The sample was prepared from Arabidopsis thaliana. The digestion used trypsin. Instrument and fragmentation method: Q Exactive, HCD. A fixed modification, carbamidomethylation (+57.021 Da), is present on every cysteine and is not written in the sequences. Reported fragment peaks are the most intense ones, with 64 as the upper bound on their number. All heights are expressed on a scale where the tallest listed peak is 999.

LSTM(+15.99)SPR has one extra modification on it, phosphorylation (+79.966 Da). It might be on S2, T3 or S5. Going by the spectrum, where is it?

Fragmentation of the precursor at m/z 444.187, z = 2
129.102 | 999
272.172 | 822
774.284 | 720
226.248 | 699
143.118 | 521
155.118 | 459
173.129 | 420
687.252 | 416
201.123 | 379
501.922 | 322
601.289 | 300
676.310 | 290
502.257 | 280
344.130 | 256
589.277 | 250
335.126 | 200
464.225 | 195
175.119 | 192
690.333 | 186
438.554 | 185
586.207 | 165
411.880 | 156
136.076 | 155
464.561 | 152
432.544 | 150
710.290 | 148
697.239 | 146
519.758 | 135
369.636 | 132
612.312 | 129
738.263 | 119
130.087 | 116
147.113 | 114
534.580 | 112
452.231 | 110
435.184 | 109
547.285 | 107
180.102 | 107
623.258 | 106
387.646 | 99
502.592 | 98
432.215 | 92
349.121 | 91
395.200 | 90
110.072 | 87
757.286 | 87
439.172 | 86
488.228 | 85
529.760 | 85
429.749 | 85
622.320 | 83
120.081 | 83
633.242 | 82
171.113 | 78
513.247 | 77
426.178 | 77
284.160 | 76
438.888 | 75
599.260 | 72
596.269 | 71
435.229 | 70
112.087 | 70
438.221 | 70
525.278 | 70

y3 at 439.172 and y4 at 586.207 will fit S5 but will not fit T3. b2 at 201.123, y5++ at 344.130 and y5 at 687.252 can be explained by S5 but not by S2. The site is S5, that is, LSTM(+15.99)S(+79.97)PR.

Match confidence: almost certain, 99%
Fragment matches: 272.17 y2, 774.28 y6, 173.13 a2, 687.25 y5, 201.12 b2, 676.31 y6-H3PO4, 344.13 y5++, 589.28 y5-H3PO4, 335.13 y5-H2O++, 175.12 y1, 586.21 y4, 710.29 y6-CH4SO, 435.18 p-H2O++, 623.26 y5-CH4SO, 387.65 y6++, 395.20 p-H3PO4++, 439.17 y3, 488.23 y4-H3PO4, 284.16 b3-H2O, 112.09 immonium R-NH3